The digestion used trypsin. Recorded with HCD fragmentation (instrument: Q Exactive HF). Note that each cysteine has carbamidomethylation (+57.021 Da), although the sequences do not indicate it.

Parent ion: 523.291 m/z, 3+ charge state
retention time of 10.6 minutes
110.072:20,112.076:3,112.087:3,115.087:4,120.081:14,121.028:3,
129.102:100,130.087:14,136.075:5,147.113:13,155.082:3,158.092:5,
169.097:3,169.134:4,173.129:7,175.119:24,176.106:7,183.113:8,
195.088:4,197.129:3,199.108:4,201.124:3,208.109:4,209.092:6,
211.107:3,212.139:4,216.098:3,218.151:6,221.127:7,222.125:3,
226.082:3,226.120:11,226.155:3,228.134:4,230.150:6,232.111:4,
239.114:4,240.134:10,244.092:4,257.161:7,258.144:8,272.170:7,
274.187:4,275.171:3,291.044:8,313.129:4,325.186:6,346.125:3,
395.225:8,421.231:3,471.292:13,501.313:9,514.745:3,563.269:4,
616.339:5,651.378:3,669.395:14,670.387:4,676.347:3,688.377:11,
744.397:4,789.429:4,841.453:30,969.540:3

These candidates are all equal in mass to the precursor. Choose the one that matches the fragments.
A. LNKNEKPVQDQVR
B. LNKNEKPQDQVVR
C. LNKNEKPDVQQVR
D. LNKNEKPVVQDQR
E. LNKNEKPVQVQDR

The answer is B. In terms of matched b and y ions, the counts are 7 for A, 9 for B, 7 for C, 6 for D and 6 for E.

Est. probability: 0.99
Fragment matches: immonium R-NH3 at 112.087 | y1-NH3+ at 158.092 | y1+ at 175.119 | b2-NH3+ at 211.107 | b2+ at 228.134 | y2-NH3+ at 257.161 | y2+ at 274.187 | y7++ at 421.231 | y4+ at 501.313 | y5+ at 616.339 | b12-H2O++ at 688.377 | y6+ at 744.397 | y7+ at 841.453 | y8+ at 969.540